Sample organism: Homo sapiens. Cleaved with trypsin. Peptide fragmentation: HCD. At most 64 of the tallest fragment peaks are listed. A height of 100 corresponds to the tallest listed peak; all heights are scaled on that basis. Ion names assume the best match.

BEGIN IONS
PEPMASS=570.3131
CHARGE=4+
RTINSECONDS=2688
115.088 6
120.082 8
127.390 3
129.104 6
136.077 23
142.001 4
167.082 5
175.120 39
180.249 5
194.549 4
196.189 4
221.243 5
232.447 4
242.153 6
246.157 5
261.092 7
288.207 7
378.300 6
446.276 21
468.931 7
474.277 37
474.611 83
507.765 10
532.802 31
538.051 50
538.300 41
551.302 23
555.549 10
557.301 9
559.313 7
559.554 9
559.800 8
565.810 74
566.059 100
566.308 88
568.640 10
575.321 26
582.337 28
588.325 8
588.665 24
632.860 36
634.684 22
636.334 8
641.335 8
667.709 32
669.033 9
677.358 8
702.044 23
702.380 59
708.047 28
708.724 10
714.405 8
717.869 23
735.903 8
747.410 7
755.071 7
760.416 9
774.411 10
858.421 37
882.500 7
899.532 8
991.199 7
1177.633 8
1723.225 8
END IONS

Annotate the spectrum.
175.120	y_1 +R
246.157	y_2 +A
446.276	y_4 +SI
575.321	y_5 +E
532.802	y_9++
582.337	y_10++ +V
632.860	y_11++ +T
474.277	y_12+++ +R
588.325	y_15+++ +QVD
538.051	y_18++++ +MVR
261.092	b_2 +EM
858.421	b_7
507.765	b_8++ +R
636.334	b_11++ +TVG
717.869	b_12++ +Y
774.411	b_13++ +L
568.640	b_14+++ +R
702.044	b_18+++
565.810	prec-H2O++++
566.059	prec-NH3++++
136.077	Imm-Y
538.300	y_18++++ M+1
566.308	prec-NH3++++ M+1

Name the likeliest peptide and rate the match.
EMVRQVDRTVGYLRESIAR
Estimated confidence: 99%